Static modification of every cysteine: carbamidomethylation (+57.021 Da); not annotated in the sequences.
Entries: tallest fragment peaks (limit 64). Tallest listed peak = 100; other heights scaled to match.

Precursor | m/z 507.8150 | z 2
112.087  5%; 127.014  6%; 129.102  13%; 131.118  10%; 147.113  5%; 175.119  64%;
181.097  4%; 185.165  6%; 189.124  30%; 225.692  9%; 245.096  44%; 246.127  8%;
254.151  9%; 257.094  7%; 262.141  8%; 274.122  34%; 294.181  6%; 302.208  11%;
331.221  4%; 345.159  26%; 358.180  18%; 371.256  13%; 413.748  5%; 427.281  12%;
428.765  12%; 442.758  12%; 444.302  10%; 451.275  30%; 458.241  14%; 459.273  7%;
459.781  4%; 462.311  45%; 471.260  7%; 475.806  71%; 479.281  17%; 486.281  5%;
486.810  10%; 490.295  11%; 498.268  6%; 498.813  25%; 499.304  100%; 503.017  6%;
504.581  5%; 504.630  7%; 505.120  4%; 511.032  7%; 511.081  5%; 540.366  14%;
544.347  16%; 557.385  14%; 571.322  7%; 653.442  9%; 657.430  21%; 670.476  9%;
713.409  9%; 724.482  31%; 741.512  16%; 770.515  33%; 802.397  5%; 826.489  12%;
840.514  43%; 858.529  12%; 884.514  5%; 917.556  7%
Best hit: LCALLLRR
Posterior probability: 99%
Theoretical neutral mass: 1013.6168 Da; Mass error: -1.3 ppm; Matched intensity: 48%; Observed mass: 1013.615 Da; Residues whose order the peaks leave open: none
Ion assignments: Imm-R-NH3 at 112.087, y1 at 175.119, a2 at 246.127, b2 at 274.122, y2 at 331.221, b3 at 345.159, y6++ at 371.256, y3-NH3 at 427.281, y7-NH3++ at 442.758, y3 at 444.302, y7++ at 451.275, b4 at 458.241, precursor-H2O++ at 498.813, precursor-NH3++ at 499.304, y4-NH3 at 540.366, y4 at 557.385, b5 at 571.322, y5-NH3 at 653.442, y5 at 670.476, y6-NH3 at 724.482, y6 at 741.512, b7 at 840.514, y7-NH3 at 884.514

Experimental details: Conditions of this sample: run type: standard. MS2 fragmentation method: HCD. No biological sample was used; the peptides were synthesised.